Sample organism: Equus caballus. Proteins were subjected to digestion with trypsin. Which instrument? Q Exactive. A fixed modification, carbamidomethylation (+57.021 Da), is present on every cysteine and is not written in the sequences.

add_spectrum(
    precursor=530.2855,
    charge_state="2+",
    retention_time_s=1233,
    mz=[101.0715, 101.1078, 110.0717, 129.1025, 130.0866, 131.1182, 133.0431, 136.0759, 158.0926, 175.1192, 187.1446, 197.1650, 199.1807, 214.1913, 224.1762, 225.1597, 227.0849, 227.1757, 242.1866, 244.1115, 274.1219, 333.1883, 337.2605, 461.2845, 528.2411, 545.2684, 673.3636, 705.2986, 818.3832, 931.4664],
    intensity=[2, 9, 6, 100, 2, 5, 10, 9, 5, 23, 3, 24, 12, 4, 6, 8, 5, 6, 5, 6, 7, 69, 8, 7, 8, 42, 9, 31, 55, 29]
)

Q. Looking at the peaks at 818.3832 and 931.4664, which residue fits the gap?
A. The spacing of 113.0832 matches leucine or isoleucine (L/I), whose residue mass is 113.0841.

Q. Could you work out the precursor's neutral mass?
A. Neutral mass = 2 × (m/z − 1.00728) = 1058.556 Da.

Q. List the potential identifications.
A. KLLAPDCSR
Estimated confidence: near certain, 99%
Close rivals: none close

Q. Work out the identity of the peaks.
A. a_1 (101.1078), C(cam) immonium (133.0431), y_1-NH3 (158.0926), y_1 (175.1192), a_2 (214.1913), b_2-H2O (224.1762), b_2-NH3 (225.1597), b_2 (242.1866), b_3-H2O (337.2605), y_6 (705.2986), y_7 (818.3832), y_8 (931.4664)